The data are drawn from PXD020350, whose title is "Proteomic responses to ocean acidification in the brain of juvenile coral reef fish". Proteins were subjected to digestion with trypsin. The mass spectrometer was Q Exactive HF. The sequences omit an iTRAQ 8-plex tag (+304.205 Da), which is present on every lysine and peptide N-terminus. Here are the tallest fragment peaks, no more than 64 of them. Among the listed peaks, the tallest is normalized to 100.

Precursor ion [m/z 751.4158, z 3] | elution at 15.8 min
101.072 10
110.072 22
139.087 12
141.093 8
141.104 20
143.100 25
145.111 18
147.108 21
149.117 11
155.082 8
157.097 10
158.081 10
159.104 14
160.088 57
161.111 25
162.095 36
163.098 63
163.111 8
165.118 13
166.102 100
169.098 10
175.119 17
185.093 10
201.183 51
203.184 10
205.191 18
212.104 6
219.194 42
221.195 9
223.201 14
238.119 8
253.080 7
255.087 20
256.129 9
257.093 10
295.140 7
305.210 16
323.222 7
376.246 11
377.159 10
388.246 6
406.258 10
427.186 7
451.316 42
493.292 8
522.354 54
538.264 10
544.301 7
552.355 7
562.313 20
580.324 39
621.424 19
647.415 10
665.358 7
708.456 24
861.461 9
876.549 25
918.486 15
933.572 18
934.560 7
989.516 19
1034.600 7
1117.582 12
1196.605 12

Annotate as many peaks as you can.
101.072 imm(Q), 238.119 int(TGP-H2O), 256.129 int(TGP), 305.210 tag ion, 406.258 b1, 451.316 y1, 493.292 b2, 522.354 y2, 538.264 int(PPSGAQ), 562.313 b3-H2O, 580.324 b3, 621.424 y3, 708.456 y4, 861.461 b6, 876.549 y6, 918.486 b7, 933.572 y7, 989.516 b8, 1034.600 y8, 1117.582 b9

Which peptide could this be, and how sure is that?
1. TSSPPSGAQTTGPASVAK | 0.99

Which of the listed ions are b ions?
b1, b2, b3, b6, b7, b8 and b9.

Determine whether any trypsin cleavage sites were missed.
Missed cleavages: none.